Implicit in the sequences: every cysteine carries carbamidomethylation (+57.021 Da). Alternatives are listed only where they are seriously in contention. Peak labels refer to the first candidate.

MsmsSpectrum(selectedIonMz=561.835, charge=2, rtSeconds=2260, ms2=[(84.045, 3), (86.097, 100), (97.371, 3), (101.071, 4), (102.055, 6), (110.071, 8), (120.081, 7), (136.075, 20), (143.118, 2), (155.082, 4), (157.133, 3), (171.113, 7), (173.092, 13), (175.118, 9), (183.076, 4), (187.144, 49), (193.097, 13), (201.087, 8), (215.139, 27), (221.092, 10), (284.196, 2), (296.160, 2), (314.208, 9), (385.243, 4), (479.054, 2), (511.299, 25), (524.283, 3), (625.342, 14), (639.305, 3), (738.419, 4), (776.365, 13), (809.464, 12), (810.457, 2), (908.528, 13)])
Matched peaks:
- 175.118: y1
- 511.299: y5
- 625.342: y6
- 738.419: y7
- 809.464: y8
- 908.528: y9
- 215.139: b2
- 314.208: b3
- 385.243: b4
- 187.144: a2
- 143.118: int. VA-CO
- 171.113: int. VA
- 284.196: int. IVA
- 86.097: immonium L/I
Candidate: TIVALNPAPAR
Conf.: 99%
Elemental formula: C50H87N15O14 | Monoisotopic mass: 1121.6557 Da | Share of listed intensity explained: 68% | Backbone bonds with an ion: 6 of 10 | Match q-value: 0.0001 | Source protein: Ribokinase (rbsK, P0A9J7) | Location: 161-171 | Taxon: Escherichia coli | Residues the ladder does not order: T1-I2, P7-A10

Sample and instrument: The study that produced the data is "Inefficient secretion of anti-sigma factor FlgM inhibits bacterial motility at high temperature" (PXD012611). The biological source of the sample is Escherichia coli. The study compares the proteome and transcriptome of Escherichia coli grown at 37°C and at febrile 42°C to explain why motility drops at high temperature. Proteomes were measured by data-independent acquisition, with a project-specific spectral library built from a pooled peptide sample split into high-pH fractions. SLS lysis with heat and sonication, reduction, alkylation, trypsin digestion, C18 cleanup; pooled peptides split into 6 high-pH fractions for library; nanoLC C18 on Q Exactive Plus, DDA top10 for library, DIA 19 windows for samples. Conditions of this sample: run type: fraction series; material: cells; pool: peptides of all growth temperatures (37°C and 42°C); extract: high pH reversed-phase peptide fraction. The digestion used trypsin.